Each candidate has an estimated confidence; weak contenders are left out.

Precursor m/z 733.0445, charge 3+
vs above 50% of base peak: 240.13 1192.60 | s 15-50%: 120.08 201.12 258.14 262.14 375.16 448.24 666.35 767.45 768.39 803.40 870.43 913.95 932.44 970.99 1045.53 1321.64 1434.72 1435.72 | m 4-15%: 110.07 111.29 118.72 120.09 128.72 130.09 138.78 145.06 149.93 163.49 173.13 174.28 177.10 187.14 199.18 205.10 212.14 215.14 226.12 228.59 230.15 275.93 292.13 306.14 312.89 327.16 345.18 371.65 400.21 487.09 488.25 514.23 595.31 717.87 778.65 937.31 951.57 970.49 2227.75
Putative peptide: GSILSGFTLEFLEHAFSVDK
Conf.: very high, 99%
Theoretical neutral mass: 2196.1103 Da
Matched intensity: 73%
Source protein: Glycinin G1 (GY1, P04776)
Species: Glycine max
Stretches of unproven order: G1-S2, G6-F7, S17-V18, D19-K20
Peak annotations:
  262.14 y2
  448.24 y4
  595.31 y5
  666.35 y6
  803.40 y7
  932.44 y8
  1045.53 y9
  1192.60 y10
  1321.64 y11
  1434.72 y12
  717.87 y12++
  768.39 y13++
  870.43 y15++
  913.95 y16++
  970.49 y17++
  145.06 b2
  258.14 b3
  130.09 y1-NH3
  240.13 b3-H2O
  230.15 a3
  173.13 SI-CO internal
  177.10 GF-CO internal
  187.14 TL-CO internal
  201.12 SI internal
  205.10 GF internal
  215.14 TL internal
  292.13 SGF internal
  306.14 GFT internal
  110.07 immonium H
  120.08 immonium F
  970.99 y17++ isotope
  1435.72 y12 isotope

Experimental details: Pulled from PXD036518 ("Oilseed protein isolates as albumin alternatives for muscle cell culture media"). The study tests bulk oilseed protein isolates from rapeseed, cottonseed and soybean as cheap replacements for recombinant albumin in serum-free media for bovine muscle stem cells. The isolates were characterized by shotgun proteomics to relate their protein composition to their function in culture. Sample details: organism: Glycine max; material: soybean protein isolate; extract: alkaline extraction, acid precipitation, soluble at pH 7.2, ultrafiltration 3 kDa. Peptides were generated by digestion with trypsin. Measured on Orbitrap Exploris 480 (HCD).